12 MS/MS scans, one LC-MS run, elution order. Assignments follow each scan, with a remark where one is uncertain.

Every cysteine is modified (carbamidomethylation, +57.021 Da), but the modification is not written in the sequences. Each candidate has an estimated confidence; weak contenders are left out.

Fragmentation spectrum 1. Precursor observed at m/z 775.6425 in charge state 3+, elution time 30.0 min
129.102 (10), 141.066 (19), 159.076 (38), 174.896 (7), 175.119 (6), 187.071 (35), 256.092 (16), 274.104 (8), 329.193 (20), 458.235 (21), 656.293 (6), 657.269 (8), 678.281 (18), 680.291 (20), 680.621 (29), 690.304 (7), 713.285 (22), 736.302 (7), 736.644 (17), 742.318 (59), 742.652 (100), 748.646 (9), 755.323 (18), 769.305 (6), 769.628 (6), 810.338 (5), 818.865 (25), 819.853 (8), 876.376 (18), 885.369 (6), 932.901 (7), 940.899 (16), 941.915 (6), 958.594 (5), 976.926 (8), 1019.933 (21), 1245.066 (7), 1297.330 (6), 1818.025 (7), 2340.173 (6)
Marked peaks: a2 (159.076) | y1 (175.119) | b2 (187.071) | b3-H2O (256.092) | b3 (274.104) | y3 (329.193) | y4 (458.235) | y6-H3PO4 (656.293) | y12-H3PO4 2+ (690.304) | prec-H3PO4 3+ (742.318) | prec-H3PO4 3+ 13C (742.652) | prec-NH3 3+ (769.305) | y14-H3PO4 2+ (818.865) | y15-H3PO4 2+ (876.376) | y16-H3PO4 2+ (940.899) | y18-H3PO4 2+ (1019.933)
What it could be:
* GESAEDKEHEEGRDS[Phospho]EEGPR selected as M+2, 95%
Calculated mass: 2321.9034 Da
Measured neutral mass: 2323.906 Da (M+2 peak)

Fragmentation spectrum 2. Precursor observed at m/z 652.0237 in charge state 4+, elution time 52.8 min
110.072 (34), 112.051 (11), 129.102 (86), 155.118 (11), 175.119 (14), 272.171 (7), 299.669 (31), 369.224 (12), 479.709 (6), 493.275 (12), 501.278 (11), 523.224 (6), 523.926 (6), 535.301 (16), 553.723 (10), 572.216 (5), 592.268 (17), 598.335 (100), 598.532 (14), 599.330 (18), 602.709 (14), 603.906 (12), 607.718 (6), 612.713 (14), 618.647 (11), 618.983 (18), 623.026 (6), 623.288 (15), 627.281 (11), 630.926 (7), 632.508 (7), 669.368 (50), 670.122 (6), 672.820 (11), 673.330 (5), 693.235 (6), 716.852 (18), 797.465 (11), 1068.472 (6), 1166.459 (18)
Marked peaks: immonium H (110.072) | y1 (175.119) | y2 (272.171) | y5 2+ (299.669) | y9 2+ (493.275) | y4 (501.278) | y15 3+ (523.926) | y5 (598.335) | prec-H3PO4 4+ (627.281) | y6 (669.368) | y14 2+ (716.852) | y7 (797.465)
What it could be:
* RGSSSS[Phospho]S[Phospho]PEHSASSDSTKAPQTPR selected as M+1, 20%
* RGS[Phospho]SSSS[Phospho]PEHSASSDSTKAPQTPR selected as M+1, 15%
* RGSS[Phospho]SSS[Phospho]PEHSASSDSTKAPQTPR selected as M+1, 15%
* RGSSS[Phospho]SS[Phospho]PEHSASSDSTKAPQTPR selected as M+1, 10%
Too few site-determining ions to place the modification firmly.
Measured neutral mass: 2604.066 Da (M+1 peak)

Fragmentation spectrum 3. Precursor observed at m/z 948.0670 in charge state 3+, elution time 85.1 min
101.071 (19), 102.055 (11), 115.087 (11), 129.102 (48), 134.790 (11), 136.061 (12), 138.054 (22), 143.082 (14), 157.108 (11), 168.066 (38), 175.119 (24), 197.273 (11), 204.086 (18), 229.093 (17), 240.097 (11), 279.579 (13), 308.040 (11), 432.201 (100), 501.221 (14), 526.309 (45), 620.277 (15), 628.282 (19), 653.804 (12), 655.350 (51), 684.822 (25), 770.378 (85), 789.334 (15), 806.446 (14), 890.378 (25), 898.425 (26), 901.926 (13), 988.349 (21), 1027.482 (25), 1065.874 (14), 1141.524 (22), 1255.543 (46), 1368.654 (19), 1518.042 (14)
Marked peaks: immonium Q (101.071) | immonium E (102.055) | y1-H2O (157.108) | y1 (175.119) | internal NN (229.093) | y3 (432.201) | y4-H3PO4 (501.221) | b4 (526.309) | b10 2+ (628.282) | b5 (655.350) | b11 2+ (684.822) | b6 (770.378) | y7-H3PO4 (789.334) | y8-H3PO4 (890.378) | b7 (898.425) | y8 (988.349) | b8 (1027.482) | b9 (1141.524) | b10 (1255.543) | b11 (1368.654)
What it could be:
* RQLQEDQENNLQDNQTSNSS[Phospho]PCR selected as M+1, 95%
Calculated mass: 2840.1781 Da
Measured neutral mass: 2841.179 Da (M+1 peak)

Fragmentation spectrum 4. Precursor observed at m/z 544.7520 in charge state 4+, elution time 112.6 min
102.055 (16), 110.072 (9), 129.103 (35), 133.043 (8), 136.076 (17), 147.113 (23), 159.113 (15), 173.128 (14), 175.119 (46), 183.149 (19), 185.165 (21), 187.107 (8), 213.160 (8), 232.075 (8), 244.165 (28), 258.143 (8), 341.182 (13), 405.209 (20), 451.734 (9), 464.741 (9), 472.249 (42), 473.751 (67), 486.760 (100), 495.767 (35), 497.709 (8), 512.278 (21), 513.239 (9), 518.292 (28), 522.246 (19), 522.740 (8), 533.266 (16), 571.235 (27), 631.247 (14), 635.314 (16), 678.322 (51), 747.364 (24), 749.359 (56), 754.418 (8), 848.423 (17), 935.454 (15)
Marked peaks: immonium E (102.055) | immonium C(cam) (133.043) | y1 (175.119) | internal SVA (258.143) | y3 (405.209) | b10-H2O 2+ (497.709) | y4 (518.292) | b11-H3PO4 2+ (522.246) | b11 2+ (571.235) | y5 (678.322) | y6 (749.359) | y7 (848.423) | y8 (935.454)
What it could be:
* S[Phospho]RKGSSGNASEVSVACLTER selected as M+1, 35%
* SRKGS[Phospho]SGNASEVSVACLTER selected as M+1, 20%
* SRKGSS[Phospho]GNASEVSVACLTER selected as M+1, 20%
* SRKGSSGNAS[Phospho]EVSVACLTER selected as M+1, 15%
Too few site-determining ions to place the modification firmly.
Measured neutral mass: 2174.979 Da (M+1 peak)

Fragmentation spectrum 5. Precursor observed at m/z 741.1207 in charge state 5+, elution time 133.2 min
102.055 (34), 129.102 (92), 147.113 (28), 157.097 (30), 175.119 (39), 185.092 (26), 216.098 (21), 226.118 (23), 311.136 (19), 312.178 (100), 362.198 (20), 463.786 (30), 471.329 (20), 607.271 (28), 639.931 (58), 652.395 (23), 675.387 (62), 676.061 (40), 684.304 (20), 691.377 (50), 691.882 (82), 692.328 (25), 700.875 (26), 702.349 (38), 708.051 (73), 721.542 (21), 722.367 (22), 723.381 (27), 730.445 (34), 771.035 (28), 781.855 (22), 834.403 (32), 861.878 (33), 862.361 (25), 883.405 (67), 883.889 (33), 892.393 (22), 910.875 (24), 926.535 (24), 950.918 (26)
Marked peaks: immonium E (102.055) | y1 (175.119) | internal AGS (216.098) | y2 (312.178) | y6 2+ (362.198) | y17 3+ (639.931) | y13-H3PO4 2+ (684.304) | y16-H3PO4 2+ (861.878) | b17-H2O 2+ (883.405) | b17-NH3 2+ (883.889)
What it could be:
* KSSFNVS[Phospho]DVARPEAAGSPPEEGGCTEGT[Phospho]PAKDHR selected as M+1, 10%
* KSS[Phospho]FNVSDVARPEAAGSPPEEGGCTEGT[Phospho]PAKDHR selected as M+1, 10%
* KS[Phospho]SFNVSDVARPEAAGSPPEEGGCTEGT[Phospho]PAKDHR selected as M+1, 10%
* KSSFNVSDVARPEAAGS[Phospho]PPEEGGCTEGT[Phospho]PAKDHR selected as M+1, 10%
Too few site-determining ions to place the modification firmly.
Measured neutral mass: 3700.567 Da (M+1 peak)

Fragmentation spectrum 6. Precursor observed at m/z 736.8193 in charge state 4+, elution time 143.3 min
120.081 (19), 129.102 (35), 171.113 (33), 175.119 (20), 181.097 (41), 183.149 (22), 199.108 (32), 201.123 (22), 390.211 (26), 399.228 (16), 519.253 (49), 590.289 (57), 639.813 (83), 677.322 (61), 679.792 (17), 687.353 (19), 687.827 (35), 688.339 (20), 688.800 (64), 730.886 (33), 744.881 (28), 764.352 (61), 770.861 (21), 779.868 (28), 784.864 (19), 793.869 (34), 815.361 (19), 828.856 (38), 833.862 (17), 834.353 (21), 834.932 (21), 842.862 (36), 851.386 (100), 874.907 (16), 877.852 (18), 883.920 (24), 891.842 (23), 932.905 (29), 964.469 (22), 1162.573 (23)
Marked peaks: y1 (175.119) | y3 (390.211) | y4 (519.253) | y5 (590.289) | y6 (677.322) | y7 (764.352) | y8-NH3 (834.353) | b14-H3PO4 2+ (842.862) | y8 (851.386) | b14 2+ (891.842) | y9 (964.469) | y11 (1162.573)
What it could be:
* LREQGTES[Phospho]RSS[Phospho]T[Phospho]PLPTISSSAENTR, 15%
* LREQGTESRS[Phospho]S[Phospho]T[Phospho]PLPTISSSAENTR, 10%
* LREQGTES[Phospho]RS[Phospho]ST[Phospho]PLPTISSSAENTR, 10%
* LREQGT[Phospho]ESRSS[Phospho]T[Phospho]PLPTISSSAENTR, 10%
Too few site-determining ions to place the modification firmly.
Measured neutral mass: 2943.248 Da

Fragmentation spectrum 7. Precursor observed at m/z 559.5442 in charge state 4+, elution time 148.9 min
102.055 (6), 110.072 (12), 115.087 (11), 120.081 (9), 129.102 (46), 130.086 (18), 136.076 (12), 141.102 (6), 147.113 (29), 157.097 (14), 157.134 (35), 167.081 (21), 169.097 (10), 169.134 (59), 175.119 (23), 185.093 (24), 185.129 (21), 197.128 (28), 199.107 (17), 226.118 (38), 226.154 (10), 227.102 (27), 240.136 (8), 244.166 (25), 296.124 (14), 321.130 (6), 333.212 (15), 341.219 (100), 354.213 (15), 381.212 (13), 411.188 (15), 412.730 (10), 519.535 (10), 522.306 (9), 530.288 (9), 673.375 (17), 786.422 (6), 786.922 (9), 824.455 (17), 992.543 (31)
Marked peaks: nothing assigned
What it could be: no reliable match
Measured neutral mass: 2234.148 Da

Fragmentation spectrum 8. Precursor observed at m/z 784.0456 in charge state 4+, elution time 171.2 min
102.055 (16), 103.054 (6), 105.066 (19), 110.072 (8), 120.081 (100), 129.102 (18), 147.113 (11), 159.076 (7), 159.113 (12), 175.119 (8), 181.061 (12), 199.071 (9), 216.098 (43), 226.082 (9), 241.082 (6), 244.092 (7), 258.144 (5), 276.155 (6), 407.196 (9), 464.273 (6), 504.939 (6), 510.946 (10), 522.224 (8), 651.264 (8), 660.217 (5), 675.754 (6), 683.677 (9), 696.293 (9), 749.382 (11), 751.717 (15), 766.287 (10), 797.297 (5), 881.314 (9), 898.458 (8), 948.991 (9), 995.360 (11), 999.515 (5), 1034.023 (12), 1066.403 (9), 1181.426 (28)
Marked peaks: immonium E (102.055) | immonium H (110.072) | immonium F (120.081) | y1-H2O (129.102) | y1 (147.113) | b2-NH3 (199.071) | b2 (216.098) | internal EN-H2O (226.082) | internal EN (244.092) | y2-H2O (258.144) | y2 (276.155) | y3 (407.196) | y4 (522.224) | y5 (651.264) | b11 2+ (660.217) | b12-H3PO4 2+ (675.754) | b6 (696.293) | y6 (766.287) | b14-H3PO4 2+ (797.297) | y7 (881.314) | y8 (995.360) | y9 (1066.403) | y10 (1181.426)
What it could be:
* SQLDDHPES[Phospho]DDEENFIDANDDEDMEK selected as M+1, 98%
Calculated mass: 3131.1347 Da
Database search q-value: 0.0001
Measured neutral mass: 3132.153 Da (M+1 peak)

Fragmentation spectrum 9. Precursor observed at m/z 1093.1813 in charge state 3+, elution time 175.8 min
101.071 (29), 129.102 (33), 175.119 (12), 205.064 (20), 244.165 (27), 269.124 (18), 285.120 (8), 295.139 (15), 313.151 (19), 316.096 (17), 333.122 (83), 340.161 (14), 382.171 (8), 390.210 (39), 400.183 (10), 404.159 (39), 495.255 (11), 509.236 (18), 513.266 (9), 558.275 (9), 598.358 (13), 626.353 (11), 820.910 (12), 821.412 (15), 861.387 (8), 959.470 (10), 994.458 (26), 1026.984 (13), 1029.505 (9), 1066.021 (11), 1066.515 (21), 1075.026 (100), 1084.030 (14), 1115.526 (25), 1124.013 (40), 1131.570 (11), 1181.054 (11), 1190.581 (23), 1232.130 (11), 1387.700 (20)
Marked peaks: immonium Q (101.071) | y1 (175.119) | b2 (205.064) | b3-CH4SO (269.124) | internal PSQ-H2O (295.139) | internal PSQ (313.151) | b3-NH3 (316.096) | b3 (333.122) | b4-CH4SO (340.161) | y3 (390.210) | internal PSQS (400.183) | b4 (404.159) | internal PPAQD (509.236) | internal PSQSL (513.266) | internal PSQSLL (626.353) | y15-H3PO4 2+ (820.910) | y15-H3PO4 2+ 13C (821.412) | y15-NH3 2+ (861.387) | y9 (994.458) | b10 (1029.505) | y20-H3PO4 2+ (1075.026) | y20 2+ (1124.013) | y21-H3PO4 2+ (1131.570) | b22-H2O 2+ (1181.054) | y11 (1190.581) | y26-H3PO4 2+ (1387.700)
What it could be:
* M[Oxidation]GQAPSQSLLPPAQDQPRS[Phospho]PVPSAFSDQSR selected as M+2, 90%
Calculated mass: 3274.5078 Da
Measured neutral mass: 3276.522 Da (M+2 peak)

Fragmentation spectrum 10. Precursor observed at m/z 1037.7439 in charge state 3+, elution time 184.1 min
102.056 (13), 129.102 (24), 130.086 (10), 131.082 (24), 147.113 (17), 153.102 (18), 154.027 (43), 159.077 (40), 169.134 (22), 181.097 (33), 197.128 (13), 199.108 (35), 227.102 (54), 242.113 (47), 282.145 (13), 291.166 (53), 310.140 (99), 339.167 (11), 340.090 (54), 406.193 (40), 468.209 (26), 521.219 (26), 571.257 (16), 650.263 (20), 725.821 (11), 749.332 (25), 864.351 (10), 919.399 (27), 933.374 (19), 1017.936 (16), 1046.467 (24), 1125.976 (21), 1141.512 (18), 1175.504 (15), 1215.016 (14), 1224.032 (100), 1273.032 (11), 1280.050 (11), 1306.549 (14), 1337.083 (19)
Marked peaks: immonium E (102.056) | y1-H2O (129.102) | y1-NH3 (130.086) | a2 (131.082) | y1 (147.113) | b2 (159.077) | internal PV-CO (169.134) | internal PV (197.128) | internal PE-CO (199.108) | internal PE (227.102) | b3-H3PO4 (242.113) | y3 (291.166) | b4-H3PO4 (339.167) | b3 (340.090) | y4 (406.193) | b5-H3PO4 (468.209) | y5 (521.219) | y6 (650.263) | y7 (749.332) | y8 (864.351) | y9-H3PO4 (933.374) | y18-H3PO4 2+ (1017.936) | y10-H3PO4 (1046.467) | y20-H3PO4 2+ (1125.976) | y11-H3PO4 (1175.504) | y22-H3PO4 2+ (1224.032) | y12-H3PO4 (1306.549) | y24-H3PO4 2+ (1337.083)
What it could be:
* SAT[Phospho]PEPVTDNRDVEDMELS[Phospho]DVEDDGSK selected as M+1, 95%
Calculated mass: 3109.1996 Da
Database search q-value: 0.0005
Measured neutral mass: 3110.210 Da (M+1 peak)

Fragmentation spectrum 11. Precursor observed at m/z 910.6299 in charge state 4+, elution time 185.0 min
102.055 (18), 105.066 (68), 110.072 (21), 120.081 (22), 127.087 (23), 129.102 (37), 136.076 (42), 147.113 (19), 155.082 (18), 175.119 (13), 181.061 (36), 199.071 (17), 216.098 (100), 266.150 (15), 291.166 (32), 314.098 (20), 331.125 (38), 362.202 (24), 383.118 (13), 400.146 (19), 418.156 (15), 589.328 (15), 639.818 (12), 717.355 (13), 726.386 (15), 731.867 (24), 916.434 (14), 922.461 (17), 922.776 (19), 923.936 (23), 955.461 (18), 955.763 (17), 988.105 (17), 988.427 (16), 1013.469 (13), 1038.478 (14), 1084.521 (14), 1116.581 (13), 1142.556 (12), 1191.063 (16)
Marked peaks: immonium H (110.072) | immonium F (120.081) | y1-H2O (129.102) | immonium Y (136.076) | y1 (147.113) | b2-NH3 (199.071) | b2 (216.098) | y3 (291.166) | b3-NH3 (314.098) | b3 (331.125) | y4 (362.202) | b4-H2O (400.146) | b4 (418.156) | y6 (589.328) | y12 2+ (639.818) | y7 (726.386) | y14 2+ (731.867) | y18-H3PO4 2+ (923.936)
What it could be:
* SQDSYPVS[Phospho]PRPFSS[Phospho]PSMS[Phospho]PSHGMNIHNLASGK, 45%
* SQDSYPVS[Phospho]PRPFSS[Phospho]PS[Phospho]MSPSHGMNIHNLASGK, 15%
* SQDSYPVS[Phospho]PRPFS[Phospho]SPSMS[Phospho]PSHGMNIHNLASGK, 10%
* SQDSYPVSPRPFS[Phospho]S[Phospho]PSMS[Phospho]PSHGMNIHNLASGK, 5%
Too few site-determining ions to place the modification firmly.
Measured neutral mass: 3638.490 Da

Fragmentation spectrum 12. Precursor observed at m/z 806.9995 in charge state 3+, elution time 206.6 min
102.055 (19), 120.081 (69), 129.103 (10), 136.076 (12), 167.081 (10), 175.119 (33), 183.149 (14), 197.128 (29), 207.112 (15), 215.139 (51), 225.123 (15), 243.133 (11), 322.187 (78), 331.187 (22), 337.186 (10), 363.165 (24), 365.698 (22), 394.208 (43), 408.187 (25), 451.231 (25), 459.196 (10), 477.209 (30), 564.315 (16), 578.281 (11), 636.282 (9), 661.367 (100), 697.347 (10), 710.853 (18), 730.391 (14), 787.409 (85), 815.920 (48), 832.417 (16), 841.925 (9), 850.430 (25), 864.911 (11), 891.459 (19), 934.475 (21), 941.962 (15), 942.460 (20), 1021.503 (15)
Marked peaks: a1 (102.055) | immonium F (120.081) | y1 (175.119) | a2 (215.139) | b2-H2O (225.123) | b2 (243.133) | y2 (322.187) | y5 2+ (331.187) | y6-H3PO4 2+ (365.698) | y7-H3PO4 2+ (394.208) | y3 (451.231) | y4 (564.315) | y5 (661.367) | y12-H3PO4 2+ (710.853) | y6-H3PO4 (730.391) | y7-H3PO4 (787.409) | y14-H3PO4 2+ (815.920) | y14 2+ (864.911) | y8-H3PO4 (934.475) | y9-H3PO4 (1021.503)
What it could be:
* ELS[Phospho]NS[Phospho]PLRENSFGS[Phospho]PLEFR, 98%
Calculated mass: 2417.9695 Da
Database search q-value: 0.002
Measured neutral mass: 2417.977 Da

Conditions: Sampled organism(s): Homo sapiens. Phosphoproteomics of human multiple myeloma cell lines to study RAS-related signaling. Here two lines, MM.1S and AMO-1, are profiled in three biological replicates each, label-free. Experimental condition: health: multiple myeloma; strain: AMO-1; extract: phosphopeptide enrichment (Fe3+-IMAC). Cleavage enzyme: trypsin. Spectra were recorded on Q Exactive Plus using HCD fragmentation.